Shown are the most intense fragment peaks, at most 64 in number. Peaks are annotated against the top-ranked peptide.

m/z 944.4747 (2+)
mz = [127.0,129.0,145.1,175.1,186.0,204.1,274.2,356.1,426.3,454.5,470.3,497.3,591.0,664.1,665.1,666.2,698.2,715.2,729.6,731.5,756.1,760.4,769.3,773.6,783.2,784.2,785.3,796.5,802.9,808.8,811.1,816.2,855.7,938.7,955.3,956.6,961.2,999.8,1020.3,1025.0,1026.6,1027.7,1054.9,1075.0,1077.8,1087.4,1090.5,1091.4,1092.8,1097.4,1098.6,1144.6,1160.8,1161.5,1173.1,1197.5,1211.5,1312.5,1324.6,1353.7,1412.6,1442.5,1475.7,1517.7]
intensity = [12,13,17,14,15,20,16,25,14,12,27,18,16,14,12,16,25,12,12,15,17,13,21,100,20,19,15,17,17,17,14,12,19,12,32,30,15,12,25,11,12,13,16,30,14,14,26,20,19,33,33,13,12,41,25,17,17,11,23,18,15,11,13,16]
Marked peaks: none
Shortlist: not identified
Measured neutral mass: 1886.935 Da

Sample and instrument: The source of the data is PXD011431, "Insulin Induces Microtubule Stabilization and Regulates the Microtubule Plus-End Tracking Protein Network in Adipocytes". The study covers Rattus norvegicus and Mus musculus. The study asks how insulin regulates microtubules and the plus-end tracking protein network, centred on CLASP2 and G2L1, in 3T3-L1 adipocytes. Targeted phosphoproteomics of immunoprecipitated proteins in insulin-treated versus untreated cells, and G2L1 interactome studies, were done by gel-based LC-MS. Immunoprecipitation, SDS-PAGE with Coomassie stain; interactome lanes cut into seven slices or single protein bands excised; in-gel trypsin digestion, C18 desalting; LC-MS/MS on Orbitrap Elite and Orbitrap Fusion Lumos. Fragment masses are of low resolution, good to about 0.5 m/z.